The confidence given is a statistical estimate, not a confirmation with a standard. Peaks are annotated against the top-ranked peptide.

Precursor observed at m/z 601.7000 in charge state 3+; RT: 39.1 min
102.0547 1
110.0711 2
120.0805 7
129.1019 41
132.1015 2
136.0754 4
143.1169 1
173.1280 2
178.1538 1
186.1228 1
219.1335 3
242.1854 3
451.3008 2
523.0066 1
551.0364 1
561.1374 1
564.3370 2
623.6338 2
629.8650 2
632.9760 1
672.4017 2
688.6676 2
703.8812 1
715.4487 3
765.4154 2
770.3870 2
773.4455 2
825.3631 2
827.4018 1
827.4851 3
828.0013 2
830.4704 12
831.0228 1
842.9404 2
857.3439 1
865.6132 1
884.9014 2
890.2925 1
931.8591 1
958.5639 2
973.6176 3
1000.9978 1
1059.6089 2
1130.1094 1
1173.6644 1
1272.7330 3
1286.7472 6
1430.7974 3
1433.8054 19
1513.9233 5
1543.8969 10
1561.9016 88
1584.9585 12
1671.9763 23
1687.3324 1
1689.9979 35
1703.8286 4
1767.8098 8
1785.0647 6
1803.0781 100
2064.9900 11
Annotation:
y1	132.1015
y2	219.1335
y7	715.4487
y8	830.4704
y9	958.5639
y10	1059.6089
y11	1173.6644
y12	1286.7472
y13	1433.8054
y14	1561.9016
y15	1689.9979
b2	242.1854
b8	973.6176
b13	1513.9233
b14	1584.9585
b15	1671.9763
y14-H2O	1543.8969
b10-H2O++	564.3370
b15-H2O++	827.4851
prec	1803.0781
immonium F	120.0805
Call: LKKFLNTKDGRLVASL
Assignment confidence: 0.99
Also possible: none
Formula: C82H143N23O22; Monoisotopic mass: 1802.0778 Da; Mass error: +0.2 ppm; Share of listed intensity explained: 72%; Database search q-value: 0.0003; Source protein: Centrosomal protein 43 (CEP43, Q2YDD1); Residues: 62-77; Measured neutral mass: 1802.078 Da; Order not fixed by the main ion series: G10-V13

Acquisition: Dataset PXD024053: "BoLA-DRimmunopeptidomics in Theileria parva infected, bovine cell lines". The sample was sourced from Bos taurus. The experiment did not involve protease digestion of the sample.